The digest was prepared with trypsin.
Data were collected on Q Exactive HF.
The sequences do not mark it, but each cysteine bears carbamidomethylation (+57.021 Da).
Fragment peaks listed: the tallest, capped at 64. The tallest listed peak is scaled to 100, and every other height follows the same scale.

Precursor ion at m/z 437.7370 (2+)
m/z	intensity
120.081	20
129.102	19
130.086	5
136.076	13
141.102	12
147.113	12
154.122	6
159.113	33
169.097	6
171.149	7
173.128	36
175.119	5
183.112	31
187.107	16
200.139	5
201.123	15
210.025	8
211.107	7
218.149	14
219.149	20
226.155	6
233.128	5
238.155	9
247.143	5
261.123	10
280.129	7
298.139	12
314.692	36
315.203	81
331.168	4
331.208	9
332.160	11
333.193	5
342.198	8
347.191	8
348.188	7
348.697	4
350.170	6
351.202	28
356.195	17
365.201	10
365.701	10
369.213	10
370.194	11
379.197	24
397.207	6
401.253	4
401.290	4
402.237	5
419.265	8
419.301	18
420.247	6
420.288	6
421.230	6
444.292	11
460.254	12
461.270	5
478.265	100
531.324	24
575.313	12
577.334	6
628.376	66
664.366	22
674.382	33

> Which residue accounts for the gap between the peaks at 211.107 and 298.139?
Measured gap 87.032 versus residue mass 87.032: a match to serine (S).

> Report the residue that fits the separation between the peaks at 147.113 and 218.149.
The distance between the peaks is 71.036, which fits the residue mass of alanine (A), 71.037.

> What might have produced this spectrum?
(pyro)-QVSVYPAK [almost certain]

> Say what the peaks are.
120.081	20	?
129.102	19	y1-18
130.086	5	y1-17
136.076	13	imm Y
141.102	12	?
147.113	12	y1
154.122	6	?
159.113	33	?
169.097	6	?
171.149	7	?
173.128	36	?
175.119	5	?
183.112	31	a2
187.107	16	?
200.139	5	y2-18
201.123	15	y2-17
210.025	8	?
211.107	7	b2
218.149	14	y2
219.149	20	?
226.155	6	?
233.128	5	?
238.155	9	?
247.143	5	?
261.123	10	?
280.129	7	b3-18
298.139	12	b3
314.692	36	?
315.203	81	y3
331.168	4	?
331.208	9	?
332.160	11	YPA internal
333.193	5	?
342.198	8	?
347.191	8	?
348.188	7	?
348.697	4	?
350.170	6	SVY internal
351.202	28	?
356.195	17	?
365.201	10	?
365.701	10	?
369.213	10	a4
370.194	11	?
379.197	24	b4-18
397.207	6	b4
401.253	4	?
401.290	4	?
402.237	5	?
419.265	8	?
419.301	18	?
420.247	6	?
420.288	6	?
421.230	6	?
444.292	11	?
460.254	12	y4-18
461.270	5	?
478.265	100	y4
531.324	24	?
575.313	12	?
577.334	6	y5
628.376	66	?
664.366	22	y6
674.382	33	?

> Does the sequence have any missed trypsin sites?
Zero.

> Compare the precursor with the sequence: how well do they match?
The calculated m/z equals 437.7371; accordingly, the error equals -0.2 ppm.

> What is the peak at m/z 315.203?
The identity of the m/z 315.203 peak is y3: the last 3 residues (PAK), charge 1+.